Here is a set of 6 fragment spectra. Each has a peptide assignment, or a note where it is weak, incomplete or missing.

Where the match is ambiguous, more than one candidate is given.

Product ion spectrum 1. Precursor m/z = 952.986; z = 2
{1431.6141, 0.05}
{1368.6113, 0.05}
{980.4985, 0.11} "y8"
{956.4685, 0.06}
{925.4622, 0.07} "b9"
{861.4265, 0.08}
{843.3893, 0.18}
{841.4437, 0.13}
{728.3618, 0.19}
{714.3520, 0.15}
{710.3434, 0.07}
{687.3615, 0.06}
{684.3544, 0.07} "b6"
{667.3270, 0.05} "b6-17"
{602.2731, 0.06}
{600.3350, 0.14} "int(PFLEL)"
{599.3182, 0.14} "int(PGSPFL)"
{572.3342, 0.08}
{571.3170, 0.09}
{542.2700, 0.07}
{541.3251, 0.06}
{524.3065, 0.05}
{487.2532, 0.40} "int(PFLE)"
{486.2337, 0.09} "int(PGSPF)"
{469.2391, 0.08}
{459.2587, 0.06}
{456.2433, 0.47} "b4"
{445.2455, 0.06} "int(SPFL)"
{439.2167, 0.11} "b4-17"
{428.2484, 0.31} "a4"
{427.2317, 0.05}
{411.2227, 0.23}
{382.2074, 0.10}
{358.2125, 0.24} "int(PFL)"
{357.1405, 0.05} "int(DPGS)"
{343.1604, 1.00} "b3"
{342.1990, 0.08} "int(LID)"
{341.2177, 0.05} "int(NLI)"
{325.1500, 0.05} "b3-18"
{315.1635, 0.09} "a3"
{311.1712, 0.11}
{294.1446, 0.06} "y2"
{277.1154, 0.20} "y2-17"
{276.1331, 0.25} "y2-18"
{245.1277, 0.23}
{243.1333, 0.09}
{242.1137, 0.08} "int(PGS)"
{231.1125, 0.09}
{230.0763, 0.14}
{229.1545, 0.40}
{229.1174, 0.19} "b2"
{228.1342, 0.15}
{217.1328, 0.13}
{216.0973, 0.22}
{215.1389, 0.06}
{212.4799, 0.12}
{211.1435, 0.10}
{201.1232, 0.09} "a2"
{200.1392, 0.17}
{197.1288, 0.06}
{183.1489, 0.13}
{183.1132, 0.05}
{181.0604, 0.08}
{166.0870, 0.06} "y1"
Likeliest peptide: IDNLIDPGSPFLELSQF (90%)
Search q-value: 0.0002

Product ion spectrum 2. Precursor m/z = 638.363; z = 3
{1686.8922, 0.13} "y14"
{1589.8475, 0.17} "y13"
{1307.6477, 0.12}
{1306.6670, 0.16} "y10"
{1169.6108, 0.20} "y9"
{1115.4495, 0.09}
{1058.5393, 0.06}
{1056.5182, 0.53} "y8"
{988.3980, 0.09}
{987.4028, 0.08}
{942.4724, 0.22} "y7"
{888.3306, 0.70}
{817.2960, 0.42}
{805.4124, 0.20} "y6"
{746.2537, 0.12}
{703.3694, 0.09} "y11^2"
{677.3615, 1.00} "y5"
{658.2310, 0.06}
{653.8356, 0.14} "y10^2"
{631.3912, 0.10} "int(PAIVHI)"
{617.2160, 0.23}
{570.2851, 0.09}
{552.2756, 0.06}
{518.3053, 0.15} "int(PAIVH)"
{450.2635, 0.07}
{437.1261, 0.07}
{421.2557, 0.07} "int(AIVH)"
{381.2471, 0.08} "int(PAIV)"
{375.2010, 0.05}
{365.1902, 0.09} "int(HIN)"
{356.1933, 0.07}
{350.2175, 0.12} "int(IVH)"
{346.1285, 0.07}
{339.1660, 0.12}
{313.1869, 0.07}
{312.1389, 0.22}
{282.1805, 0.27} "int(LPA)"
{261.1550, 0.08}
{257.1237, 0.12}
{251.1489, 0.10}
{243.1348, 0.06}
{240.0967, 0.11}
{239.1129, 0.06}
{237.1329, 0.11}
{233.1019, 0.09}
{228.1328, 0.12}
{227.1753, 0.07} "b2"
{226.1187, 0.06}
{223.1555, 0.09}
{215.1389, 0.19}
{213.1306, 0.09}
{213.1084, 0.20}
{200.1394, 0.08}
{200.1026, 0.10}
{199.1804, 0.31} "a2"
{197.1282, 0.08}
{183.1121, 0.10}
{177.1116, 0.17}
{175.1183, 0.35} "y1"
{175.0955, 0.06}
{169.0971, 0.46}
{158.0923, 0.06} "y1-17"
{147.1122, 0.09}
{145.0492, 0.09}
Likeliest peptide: LLPAIVHINHQPYLER (99%)
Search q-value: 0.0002

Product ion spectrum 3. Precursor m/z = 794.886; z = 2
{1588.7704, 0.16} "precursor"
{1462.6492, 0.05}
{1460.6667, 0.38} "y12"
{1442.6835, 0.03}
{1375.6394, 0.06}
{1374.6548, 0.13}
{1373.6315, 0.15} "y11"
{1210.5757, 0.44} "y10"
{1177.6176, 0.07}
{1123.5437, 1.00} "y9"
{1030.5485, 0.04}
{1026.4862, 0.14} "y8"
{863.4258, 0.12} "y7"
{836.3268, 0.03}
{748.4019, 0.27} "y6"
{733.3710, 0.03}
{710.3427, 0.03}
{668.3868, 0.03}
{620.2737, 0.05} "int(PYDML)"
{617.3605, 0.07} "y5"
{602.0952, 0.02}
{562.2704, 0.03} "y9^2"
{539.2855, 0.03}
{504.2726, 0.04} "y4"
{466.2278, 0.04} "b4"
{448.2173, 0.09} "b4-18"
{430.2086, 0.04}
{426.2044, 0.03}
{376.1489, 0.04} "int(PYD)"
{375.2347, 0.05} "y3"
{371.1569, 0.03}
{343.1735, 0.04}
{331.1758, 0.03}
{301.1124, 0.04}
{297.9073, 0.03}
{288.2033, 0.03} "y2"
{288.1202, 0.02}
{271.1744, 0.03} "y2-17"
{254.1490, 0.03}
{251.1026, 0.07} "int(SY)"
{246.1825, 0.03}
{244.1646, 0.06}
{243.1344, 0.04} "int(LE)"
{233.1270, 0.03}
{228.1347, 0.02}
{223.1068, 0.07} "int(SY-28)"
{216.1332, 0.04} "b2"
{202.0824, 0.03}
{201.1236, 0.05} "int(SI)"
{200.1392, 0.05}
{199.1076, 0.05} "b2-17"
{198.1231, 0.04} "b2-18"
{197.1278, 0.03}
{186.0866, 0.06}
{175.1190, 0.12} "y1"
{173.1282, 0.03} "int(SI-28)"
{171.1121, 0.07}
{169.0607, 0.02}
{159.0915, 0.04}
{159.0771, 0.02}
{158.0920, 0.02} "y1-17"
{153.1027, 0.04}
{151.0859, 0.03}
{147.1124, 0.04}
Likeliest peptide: KSYSPYDMLESIR (99%)
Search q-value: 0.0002

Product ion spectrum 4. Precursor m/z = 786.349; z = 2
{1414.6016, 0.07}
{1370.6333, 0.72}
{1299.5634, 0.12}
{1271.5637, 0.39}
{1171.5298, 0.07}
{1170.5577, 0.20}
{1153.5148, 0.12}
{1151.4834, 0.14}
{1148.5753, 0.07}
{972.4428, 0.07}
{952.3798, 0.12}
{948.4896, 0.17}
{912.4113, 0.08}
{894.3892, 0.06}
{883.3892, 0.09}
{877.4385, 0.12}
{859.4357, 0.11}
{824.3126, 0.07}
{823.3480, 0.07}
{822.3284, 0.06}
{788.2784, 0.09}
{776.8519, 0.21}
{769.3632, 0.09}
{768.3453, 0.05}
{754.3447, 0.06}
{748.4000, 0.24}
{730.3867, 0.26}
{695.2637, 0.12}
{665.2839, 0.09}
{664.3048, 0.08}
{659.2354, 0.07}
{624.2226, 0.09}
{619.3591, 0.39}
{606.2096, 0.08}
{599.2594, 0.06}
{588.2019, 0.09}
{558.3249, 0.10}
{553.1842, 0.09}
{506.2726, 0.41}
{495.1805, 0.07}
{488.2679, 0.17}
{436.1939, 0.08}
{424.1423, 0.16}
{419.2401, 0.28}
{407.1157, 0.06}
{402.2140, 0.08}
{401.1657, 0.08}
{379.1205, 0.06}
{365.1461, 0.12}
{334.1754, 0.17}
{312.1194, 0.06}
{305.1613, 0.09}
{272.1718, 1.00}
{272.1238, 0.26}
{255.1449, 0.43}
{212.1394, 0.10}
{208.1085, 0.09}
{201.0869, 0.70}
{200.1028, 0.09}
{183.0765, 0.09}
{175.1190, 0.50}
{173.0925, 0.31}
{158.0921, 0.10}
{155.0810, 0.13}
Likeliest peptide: none found

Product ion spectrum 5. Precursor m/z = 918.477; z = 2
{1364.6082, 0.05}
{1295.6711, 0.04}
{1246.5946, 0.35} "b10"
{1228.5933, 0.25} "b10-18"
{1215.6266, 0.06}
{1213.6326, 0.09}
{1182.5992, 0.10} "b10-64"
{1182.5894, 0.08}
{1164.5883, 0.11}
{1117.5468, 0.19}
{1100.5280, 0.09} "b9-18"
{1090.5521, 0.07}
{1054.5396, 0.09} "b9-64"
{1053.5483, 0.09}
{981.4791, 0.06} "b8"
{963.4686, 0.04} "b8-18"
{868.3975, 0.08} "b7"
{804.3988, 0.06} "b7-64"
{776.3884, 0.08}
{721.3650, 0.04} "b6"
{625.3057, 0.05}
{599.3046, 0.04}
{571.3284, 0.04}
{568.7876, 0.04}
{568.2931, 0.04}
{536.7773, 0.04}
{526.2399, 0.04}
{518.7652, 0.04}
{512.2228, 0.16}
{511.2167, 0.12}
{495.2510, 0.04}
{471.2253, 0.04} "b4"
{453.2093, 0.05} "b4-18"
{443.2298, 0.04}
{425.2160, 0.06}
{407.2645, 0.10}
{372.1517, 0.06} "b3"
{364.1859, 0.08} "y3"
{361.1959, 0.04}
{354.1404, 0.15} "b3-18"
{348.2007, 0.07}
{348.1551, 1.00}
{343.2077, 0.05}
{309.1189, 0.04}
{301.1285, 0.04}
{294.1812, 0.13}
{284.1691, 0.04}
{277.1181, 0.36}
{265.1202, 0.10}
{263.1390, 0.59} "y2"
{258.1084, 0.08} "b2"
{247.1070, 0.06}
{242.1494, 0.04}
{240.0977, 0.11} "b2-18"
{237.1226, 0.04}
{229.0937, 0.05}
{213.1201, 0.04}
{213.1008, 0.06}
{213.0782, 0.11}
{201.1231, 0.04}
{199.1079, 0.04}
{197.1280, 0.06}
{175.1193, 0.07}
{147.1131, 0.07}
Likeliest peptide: EQNVLHM[Oxidation]LHQILTPF (99%)
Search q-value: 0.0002

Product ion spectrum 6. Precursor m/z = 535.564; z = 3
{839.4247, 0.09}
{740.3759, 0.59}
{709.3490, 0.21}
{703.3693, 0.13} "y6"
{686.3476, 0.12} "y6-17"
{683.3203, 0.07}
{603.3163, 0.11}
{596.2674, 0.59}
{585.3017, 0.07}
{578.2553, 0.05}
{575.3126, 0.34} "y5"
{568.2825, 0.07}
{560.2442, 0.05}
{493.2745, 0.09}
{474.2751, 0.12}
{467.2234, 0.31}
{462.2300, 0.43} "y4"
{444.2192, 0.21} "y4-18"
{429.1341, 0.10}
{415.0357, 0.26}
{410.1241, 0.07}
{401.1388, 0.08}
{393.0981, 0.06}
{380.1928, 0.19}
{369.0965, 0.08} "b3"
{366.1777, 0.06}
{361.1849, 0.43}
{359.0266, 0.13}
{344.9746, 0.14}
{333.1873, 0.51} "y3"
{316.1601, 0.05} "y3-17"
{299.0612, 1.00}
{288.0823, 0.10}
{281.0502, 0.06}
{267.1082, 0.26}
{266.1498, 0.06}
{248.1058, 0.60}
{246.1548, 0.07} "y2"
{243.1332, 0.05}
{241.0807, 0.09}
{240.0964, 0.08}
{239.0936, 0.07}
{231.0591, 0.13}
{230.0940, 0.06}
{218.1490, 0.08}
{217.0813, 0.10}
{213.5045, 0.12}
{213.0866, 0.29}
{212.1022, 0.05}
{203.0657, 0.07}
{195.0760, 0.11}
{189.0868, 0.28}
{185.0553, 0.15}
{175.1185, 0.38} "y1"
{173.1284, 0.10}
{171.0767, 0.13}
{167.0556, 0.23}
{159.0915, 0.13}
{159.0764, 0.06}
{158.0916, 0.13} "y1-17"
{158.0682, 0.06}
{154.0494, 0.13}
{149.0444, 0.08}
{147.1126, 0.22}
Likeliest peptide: SEQEFQEQLESAR with an aluminium ion in place of three protons (+23.958 Da) (unlocalised) (90%)

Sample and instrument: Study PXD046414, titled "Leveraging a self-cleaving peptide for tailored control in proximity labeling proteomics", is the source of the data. Sample species: Homo sapiens. Peptides were produced with trypsin as the protease. The peptides were measured on Q Exactive HF. Fragment peaks have been charge-reduced to 1+ wherever their charge could be determined.